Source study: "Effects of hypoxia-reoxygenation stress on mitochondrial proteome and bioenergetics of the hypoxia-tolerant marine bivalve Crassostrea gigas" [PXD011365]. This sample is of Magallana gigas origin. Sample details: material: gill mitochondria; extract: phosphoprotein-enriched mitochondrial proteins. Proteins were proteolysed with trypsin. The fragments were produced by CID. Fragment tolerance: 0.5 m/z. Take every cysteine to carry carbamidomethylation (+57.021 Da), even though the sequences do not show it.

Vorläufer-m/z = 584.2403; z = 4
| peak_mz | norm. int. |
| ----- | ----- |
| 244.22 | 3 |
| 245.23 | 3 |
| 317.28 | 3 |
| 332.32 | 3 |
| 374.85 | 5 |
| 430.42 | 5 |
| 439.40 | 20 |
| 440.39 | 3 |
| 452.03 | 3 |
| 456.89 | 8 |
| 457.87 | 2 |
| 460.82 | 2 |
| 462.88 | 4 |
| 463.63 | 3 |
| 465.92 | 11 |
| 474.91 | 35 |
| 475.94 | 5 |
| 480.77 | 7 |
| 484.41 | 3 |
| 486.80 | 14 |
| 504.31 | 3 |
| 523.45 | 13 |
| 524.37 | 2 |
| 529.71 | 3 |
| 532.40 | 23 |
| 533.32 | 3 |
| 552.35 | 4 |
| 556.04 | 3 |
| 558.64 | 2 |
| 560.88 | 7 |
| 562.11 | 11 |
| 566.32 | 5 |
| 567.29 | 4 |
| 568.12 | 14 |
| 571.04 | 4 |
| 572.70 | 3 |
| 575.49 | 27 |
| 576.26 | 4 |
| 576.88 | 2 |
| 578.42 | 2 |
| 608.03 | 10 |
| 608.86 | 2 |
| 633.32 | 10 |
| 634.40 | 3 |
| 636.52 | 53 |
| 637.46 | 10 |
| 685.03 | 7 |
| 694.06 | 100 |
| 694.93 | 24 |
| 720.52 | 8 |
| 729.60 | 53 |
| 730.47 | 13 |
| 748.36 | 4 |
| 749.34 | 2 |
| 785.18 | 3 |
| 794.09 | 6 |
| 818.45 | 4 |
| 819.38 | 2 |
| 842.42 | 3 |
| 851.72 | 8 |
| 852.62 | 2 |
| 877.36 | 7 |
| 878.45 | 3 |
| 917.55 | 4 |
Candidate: SREMEDEADGGDEVVNSDDHK
Certainty: very high, 99%
Other candidates: none close
Modifications: none | Theoretical neutral mass: 2332.9350 Da | Error: -1.2 ppm | Matched intensity: 60% | Measured neutral mass: 2332.932 Da
Peak annotations: y11++ (608.03), y12++ (636.52), y13++ (694.06), y14++ (729.60), y14+++ (486.80), y16++ (851.72), y16+++ (568.12), b2 (244.22), b4 (504.31), b5 (633.32), b6 (748.36), b7 (877.36), b7++ (439.40), b8++ (474.91), b9++ (532.40), y14-H2O++ (720.52), b5 isotope (634.40), b6 isotope (749.34), b7 isotope (878.45)